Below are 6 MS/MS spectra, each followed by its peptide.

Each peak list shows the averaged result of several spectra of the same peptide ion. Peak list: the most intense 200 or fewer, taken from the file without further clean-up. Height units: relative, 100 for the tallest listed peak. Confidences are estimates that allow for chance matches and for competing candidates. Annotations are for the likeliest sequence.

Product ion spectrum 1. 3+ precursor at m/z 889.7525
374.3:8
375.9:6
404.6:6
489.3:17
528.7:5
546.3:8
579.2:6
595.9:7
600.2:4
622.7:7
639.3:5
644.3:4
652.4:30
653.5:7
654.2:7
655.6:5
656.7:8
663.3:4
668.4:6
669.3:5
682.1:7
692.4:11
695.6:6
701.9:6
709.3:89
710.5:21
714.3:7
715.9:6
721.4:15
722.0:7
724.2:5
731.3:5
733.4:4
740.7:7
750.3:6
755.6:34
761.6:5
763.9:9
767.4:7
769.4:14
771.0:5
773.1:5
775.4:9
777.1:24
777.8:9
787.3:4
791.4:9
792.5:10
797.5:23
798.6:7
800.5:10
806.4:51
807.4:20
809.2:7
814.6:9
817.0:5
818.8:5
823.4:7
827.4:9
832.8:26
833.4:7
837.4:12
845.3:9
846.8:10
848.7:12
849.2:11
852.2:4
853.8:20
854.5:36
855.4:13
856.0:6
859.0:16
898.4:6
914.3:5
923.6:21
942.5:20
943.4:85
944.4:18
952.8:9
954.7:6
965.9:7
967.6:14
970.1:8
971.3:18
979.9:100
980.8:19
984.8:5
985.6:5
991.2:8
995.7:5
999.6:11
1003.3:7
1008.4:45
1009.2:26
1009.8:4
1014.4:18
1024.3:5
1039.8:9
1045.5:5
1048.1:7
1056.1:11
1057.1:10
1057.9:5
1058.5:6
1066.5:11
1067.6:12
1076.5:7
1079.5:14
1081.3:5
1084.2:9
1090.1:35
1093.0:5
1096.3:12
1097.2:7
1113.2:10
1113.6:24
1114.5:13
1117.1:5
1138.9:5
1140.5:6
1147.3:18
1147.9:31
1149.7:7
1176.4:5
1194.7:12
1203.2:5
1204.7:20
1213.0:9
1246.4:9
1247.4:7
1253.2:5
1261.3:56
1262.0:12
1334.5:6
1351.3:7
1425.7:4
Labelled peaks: 374.3 [y3], 489.3 [y4], 652.4 [y5], 709.3 [y6], 943.4 [y8], 1113.6 [y10], 1066.5 [b9], 721.4 [b12^2+], 777.8 [b13^2+], 806.4 [b14^2+], 979.9 [b17^2+], 1008.4 [b18^2+], 1090.1 [b19^2+], 1147.9 [b20^2+], 1204.7 [b21^2+], 1261.3 [b22^2+], 692.4 [y6-NH3], 797.5 [b14-H2O^2+], 999.6 [b18-H2O^2+], 653.5 [y5 isotope], 944.4 [y8 isotope], 1114.5 [y10 isotope]
Proposed sequence: ADILHQC(cam)DIMEDLGIAYGYDNLK
Certainty: 0.99
Lower-ranked matches: none close
From protein: Phenylalanine--tRNA ligase beta subunit (frs1, O42849)

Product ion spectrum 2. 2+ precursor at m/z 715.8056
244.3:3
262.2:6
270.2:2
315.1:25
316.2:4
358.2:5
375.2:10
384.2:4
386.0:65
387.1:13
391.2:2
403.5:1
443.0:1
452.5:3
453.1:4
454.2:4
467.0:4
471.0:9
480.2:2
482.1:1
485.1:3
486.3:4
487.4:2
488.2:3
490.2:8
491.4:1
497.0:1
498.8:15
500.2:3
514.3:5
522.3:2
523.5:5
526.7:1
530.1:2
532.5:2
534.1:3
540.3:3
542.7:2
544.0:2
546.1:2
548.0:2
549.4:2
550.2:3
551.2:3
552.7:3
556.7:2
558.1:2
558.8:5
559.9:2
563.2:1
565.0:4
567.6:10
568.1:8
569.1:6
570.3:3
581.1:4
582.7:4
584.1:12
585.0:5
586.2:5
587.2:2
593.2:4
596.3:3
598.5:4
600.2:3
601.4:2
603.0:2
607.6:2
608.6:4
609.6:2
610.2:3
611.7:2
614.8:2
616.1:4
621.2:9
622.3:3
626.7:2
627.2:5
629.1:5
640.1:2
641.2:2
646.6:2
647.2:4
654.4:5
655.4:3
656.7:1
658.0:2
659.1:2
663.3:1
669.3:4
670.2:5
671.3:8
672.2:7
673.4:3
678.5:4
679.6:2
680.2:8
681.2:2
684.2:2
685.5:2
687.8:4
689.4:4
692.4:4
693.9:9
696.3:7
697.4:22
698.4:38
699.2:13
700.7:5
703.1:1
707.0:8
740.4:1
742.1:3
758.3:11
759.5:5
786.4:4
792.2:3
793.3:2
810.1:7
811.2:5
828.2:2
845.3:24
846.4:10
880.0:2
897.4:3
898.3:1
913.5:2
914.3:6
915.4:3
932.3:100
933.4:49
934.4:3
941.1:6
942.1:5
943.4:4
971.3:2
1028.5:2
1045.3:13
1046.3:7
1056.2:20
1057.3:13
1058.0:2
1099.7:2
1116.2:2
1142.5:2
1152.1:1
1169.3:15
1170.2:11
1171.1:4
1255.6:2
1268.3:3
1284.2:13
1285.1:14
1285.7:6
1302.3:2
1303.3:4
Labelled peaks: 375.2 [y3], 490.2 [y4], 621.2 [y5], 758.3 [y6], 845.3 [y7], 932.3 [y8], 1045.3 [y9], 315.1 [b3], 386.0 [b4], 810.1 [b8], 1056.2 [b10], 1169.3 [b11], 1284.2 [b12], 914.3 [y8-H2O], 568.1 [b6-H2O], 792.2 [b8-H2O], 471.0 [a5 or b9^2+], 707.0 [precursor-H2O^2+], 387.1 [b4 isotope], 491.4 [y4 isotope], 622.3 [y5 isotope], 846.4 [y7 isotope], 915.4 [y8-H2O isotope], 933.4 [y8 isotope], 1046.3 [y9 isotope], 1057.3 [b10 isotope], 1170.2 [b11 isotope]
Proposed sequence: C(pyrocam)GNAISSHMDIDK
Certainty: 0.99
Lower-ranked matches: none close
From protein: Putative aldehyde dehydrogenase-like protein C9E9.09c (SPAC9E9.09c, O14293)

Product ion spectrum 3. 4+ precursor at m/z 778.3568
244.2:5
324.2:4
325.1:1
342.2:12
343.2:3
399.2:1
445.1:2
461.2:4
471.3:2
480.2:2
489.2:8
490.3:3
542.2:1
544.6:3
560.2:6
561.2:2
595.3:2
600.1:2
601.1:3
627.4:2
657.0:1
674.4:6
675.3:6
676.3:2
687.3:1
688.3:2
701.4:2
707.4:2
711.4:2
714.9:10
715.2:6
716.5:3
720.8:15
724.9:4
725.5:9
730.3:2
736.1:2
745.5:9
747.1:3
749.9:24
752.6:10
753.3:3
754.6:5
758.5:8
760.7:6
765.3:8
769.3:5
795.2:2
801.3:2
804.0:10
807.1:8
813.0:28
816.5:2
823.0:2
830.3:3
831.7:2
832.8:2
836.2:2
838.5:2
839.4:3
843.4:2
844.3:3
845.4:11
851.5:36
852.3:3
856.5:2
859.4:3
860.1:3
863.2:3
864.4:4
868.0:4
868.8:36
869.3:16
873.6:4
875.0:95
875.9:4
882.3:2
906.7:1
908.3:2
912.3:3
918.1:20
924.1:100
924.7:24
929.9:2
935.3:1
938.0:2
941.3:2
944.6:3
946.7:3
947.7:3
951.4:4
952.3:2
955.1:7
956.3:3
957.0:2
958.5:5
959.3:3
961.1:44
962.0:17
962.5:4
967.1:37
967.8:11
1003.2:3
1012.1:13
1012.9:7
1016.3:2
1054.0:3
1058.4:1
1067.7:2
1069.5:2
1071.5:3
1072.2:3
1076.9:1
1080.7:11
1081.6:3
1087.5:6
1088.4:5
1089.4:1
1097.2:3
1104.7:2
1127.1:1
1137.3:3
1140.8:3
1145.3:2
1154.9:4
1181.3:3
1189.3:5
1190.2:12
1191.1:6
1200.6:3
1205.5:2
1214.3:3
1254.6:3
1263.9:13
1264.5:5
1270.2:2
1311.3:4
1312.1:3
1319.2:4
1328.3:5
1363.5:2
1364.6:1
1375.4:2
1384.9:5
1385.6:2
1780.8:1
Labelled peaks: 244.2 [y2], 843.4 [y7], 958.5 [y8], 1087.5 [y9], 1200.6 [y10], 804.0 [y14^2+], 868.8 [y15^2+], 1012.1 [y17^2+], 1080.7 [y18^2+], 720.8 [y18^3+], 813.0 [y20^3+], 851.5 [y21^3+], 875.0 [y22^3+], 924.1 [y23^3+], 967.1 [y24^3+], 342.2 [b3], 489.2 [b4], 560.2 [b5], 838.5 [b7], 951.4 [b8], 714.9 [y18-H2O^3+], 324.2 [b3-H2O], 1190.2 [b20-H2O^2+], 752.6 [y19-H2O^3+ or b12^2+], 807.1 [y20-H2O^3+ or y20-NH3^3+], 845.4 [y21-H2O^3+ or y21-NH3^3+], 961.1 [y16^2+ or y24-H2O^3+], 561.2 [b5 isotope], 952.3 [b8 isotope]
Proposed sequence: DPEFADYLHTWEGTTFIEDESHFVPK
Certainty: 0.99
Lower-ranked matches: none close
From protein: ATP-dependent 6-phosphofructokinase (pfk1, O42938)

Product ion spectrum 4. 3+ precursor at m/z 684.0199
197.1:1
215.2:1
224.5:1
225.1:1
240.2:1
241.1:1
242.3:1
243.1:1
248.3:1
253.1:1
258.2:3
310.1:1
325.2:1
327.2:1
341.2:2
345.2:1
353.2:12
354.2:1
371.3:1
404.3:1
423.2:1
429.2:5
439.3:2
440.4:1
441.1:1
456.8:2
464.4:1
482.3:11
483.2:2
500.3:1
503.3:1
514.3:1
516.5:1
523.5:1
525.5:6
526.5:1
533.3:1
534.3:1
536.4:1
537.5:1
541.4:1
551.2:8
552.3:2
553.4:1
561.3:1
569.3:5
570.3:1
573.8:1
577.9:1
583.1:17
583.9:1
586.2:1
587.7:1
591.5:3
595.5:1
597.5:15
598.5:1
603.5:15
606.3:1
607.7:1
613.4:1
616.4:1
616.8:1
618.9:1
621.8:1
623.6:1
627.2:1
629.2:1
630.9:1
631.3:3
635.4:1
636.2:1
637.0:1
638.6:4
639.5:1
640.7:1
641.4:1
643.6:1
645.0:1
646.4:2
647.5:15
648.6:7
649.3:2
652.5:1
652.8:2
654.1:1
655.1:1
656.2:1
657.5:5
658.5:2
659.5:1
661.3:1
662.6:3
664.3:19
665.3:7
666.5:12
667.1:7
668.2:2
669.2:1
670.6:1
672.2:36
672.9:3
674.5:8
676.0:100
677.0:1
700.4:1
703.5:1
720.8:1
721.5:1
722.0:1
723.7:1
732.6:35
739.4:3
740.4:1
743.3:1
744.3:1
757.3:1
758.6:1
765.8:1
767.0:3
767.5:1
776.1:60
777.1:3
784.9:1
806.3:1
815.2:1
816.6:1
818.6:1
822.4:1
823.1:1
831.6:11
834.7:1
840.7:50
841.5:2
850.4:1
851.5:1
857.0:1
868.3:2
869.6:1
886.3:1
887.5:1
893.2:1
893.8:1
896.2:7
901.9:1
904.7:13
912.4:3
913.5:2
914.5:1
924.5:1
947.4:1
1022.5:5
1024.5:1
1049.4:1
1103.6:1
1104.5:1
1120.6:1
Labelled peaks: 912.4 [y10], 525.5 [y11^2+], 583.1 [y12^2+], 647.5 [y13^2+], 676.0 [y14^2+], 732.6 [y15^2+], 776.1 [y16^2+], 840.7 [y17^2+], 904.7 [y18^2+], 603.5 [y18^3+], 767.0 [y16-H2O^2+], 831.6 [y17-H2O^2+], 597.5 [y18-H2O^3+], 353.2 [b3-H2O], 482.3 [b4-H2O], 569.3 [b5-H2O], 739.4 [b7-H2O], 354.2 [b3-H2O isotope], 483.2 [b4-H2O isotope], 570.3 [b5-H2O isotope], 740.4 [b7-H2O isotope], 913.5 [y10 isotope]
Proposed sequence: ELQESLGEDHPAGALVGVTK
Certainty: 0.99
Lower-ranked matches: none close
From protein: RNA cytidine acetyltransferase (nat10, P87115)

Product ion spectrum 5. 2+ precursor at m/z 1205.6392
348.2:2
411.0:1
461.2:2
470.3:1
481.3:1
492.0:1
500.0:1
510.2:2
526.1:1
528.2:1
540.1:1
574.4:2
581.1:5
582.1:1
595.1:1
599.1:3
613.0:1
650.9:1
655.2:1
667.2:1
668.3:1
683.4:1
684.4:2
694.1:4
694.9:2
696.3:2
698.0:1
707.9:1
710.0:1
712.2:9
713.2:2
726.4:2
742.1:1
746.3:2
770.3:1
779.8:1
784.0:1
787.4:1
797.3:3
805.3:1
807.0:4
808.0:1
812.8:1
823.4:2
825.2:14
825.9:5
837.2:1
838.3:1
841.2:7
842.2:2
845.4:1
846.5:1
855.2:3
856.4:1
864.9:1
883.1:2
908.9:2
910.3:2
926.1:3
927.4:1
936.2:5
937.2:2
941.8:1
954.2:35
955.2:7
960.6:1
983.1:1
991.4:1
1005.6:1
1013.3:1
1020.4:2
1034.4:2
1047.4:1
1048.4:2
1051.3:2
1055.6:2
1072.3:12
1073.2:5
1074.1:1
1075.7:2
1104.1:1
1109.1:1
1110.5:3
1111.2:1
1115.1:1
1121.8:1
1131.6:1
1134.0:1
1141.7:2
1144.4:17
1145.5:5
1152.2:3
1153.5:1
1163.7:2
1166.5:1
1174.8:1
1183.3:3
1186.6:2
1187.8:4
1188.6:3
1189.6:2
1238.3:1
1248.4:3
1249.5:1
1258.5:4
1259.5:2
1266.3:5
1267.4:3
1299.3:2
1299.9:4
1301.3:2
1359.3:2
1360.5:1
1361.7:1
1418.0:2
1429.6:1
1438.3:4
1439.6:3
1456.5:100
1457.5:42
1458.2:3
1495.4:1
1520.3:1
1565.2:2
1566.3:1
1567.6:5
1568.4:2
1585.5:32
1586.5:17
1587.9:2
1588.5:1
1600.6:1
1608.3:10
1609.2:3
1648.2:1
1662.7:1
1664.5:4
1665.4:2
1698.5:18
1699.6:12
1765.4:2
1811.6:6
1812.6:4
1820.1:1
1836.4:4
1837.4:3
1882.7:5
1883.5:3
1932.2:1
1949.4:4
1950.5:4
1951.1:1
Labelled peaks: 461.2 [y5], 746.3 [y8], 1144.4 [y12], 1258.5 [y13], 1456.5 [y15], 1585.5 [y16], 1698.5 [y17], 1811.6 [y18], 1882.7 [y19], 599.1 [b6], 712.2 [b7], 825.2 [b8], 954.2 [b9], 1152.2 [b11], 1266.3 [b12], 1664.5 [b16], 1439.6 [y15-NH3], 1567.6 [y16-H2O], 581.1 [b6-H2O], 694.1 [b7-H2O], 936.2 [b9-H2O], 1248.4 [b12-H2O], 797.3 [a8], 926.1 [a9], 582.1 [b6-H2O isotope], 694.9 [b7-H2O isotope], 713.2 [b7 isotope], 937.2 [b9-H2O isotope], 955.2 [b9 isotope], 1145.5 [y12 isotope], 1249.5 [b12-H2O isotope], 1259.5 [y13 isotope], 1267.4 [b12 isotope], 1457.5 [y15 isotope], 1586.5 [y16 isotope], 1665.4 [b16 isotope], 1699.6 [y17 isotope], 1812.6 [y18 isotope], 1883.5 [y19 isotope]
Proposed sequence: EGIEVAILEPTNPSDVTALIGSGK
Certainty: 0.99
Lower-ranked matches: none close
From protein: 4-amino-5-hydroxymethyl-2-methylpyrimidine phosphate synthase (nmt1, P36597)

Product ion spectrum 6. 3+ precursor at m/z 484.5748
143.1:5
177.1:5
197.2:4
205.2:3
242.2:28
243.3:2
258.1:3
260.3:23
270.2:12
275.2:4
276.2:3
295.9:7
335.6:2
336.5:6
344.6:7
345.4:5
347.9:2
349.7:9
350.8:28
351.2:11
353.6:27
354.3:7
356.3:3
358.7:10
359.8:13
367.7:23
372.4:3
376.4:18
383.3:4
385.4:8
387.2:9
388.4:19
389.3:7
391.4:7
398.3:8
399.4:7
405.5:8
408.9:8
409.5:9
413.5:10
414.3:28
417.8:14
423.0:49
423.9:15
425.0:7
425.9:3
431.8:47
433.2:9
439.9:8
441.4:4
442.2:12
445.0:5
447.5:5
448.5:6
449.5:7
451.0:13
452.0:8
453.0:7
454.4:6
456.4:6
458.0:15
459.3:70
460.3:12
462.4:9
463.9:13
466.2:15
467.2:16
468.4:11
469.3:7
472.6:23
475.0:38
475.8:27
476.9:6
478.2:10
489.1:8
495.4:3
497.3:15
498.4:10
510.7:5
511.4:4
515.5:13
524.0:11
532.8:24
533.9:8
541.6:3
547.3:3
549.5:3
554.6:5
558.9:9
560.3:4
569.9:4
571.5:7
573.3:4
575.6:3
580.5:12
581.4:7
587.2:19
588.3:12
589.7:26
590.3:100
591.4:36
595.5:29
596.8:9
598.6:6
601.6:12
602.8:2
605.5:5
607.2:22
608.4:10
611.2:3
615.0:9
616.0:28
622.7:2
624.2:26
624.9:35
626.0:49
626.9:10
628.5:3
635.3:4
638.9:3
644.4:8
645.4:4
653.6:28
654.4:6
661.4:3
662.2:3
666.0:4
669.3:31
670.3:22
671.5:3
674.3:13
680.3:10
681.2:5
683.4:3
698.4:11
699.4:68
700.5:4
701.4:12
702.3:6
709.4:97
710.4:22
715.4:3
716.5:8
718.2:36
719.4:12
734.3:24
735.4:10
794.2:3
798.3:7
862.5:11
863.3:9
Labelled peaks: 275.2 [y2], 388.4 [y3], 459.3 [y4], 590.3 [y5], 718.2 [y6], 359.8 [y6^2+], 433.2 [y7^2+], 624.2 [y11^2+], 205.2 [b2], 587.2 [b6], 734.3 [b7], 367.7 [b7^2+], 862.5 [b8], 431.8 [b8^2+], 497.3 [b9^2+], 532.8 [b10^2+], 653.6 [b12^2+], 389.3 [y3 isotope], 460.3 [y4 isotope], 591.4 [y5 isotope], 735.4 [b7 isotope]
Proposed sequence: GFAHSSFQMALQK
Certainty: 0.99
Lower-ranked matches: none close
From protein: Probable isocitrate dehydrogenase [NADP], mitochondrial (idp1, O14254)

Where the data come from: The sample originates from Schizosaccharomyces pombe. Fragmentation technique: CID. MS2 resolution: low (0.5 m/z tolerance).